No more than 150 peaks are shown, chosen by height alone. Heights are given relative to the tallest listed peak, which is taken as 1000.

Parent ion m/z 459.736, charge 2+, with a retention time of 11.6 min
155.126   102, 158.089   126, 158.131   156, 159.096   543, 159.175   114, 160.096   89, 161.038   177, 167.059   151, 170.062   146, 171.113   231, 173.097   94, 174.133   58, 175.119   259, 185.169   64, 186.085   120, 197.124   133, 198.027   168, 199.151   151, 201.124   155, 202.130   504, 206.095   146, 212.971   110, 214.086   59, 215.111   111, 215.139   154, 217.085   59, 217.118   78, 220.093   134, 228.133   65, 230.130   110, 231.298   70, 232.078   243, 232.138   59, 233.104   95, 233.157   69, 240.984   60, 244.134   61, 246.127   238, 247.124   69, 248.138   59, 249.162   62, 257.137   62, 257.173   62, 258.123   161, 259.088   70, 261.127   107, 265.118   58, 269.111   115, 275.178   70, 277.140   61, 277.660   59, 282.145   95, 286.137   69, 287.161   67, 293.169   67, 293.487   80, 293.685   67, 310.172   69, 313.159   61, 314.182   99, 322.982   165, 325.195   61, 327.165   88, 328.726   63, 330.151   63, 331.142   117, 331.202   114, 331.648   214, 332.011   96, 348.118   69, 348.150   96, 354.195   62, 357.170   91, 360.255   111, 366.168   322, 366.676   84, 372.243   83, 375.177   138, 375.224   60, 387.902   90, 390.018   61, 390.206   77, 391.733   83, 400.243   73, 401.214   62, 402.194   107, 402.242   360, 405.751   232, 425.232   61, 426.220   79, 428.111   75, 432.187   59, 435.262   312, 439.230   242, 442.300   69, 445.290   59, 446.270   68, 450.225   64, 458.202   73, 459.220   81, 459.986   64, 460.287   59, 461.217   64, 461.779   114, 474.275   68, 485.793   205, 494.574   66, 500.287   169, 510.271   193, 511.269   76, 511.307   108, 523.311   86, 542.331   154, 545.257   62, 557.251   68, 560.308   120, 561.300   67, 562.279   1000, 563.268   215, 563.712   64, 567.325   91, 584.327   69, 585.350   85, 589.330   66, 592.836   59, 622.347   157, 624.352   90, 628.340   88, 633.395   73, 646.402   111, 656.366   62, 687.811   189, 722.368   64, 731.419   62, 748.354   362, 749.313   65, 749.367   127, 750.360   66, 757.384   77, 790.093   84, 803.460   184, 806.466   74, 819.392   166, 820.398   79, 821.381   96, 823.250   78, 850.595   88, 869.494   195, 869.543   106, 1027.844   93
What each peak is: 175.119 = y1, 232.138 = y2, 402.242 = y4, 562.279 = y5, 748.354 = y6, 819.392 = y7, 171.113 = b2, 215.111 = y2-NH3, 314.182 = y3-NH3, 366.168 = y6-NH3^2, 820.398 = y7 isotope
Rank 1: VAWC(cam)AVGR (0.98)
Modifications: carbamidomethylation on C4; Elemental formula: C40H63N13O10S; Share of listed intensity explained: 17%; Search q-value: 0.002

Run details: Sample conditions: organism: Felis catus; health: feline mammary carcinoma. Proteolytic enzyme: trypsin.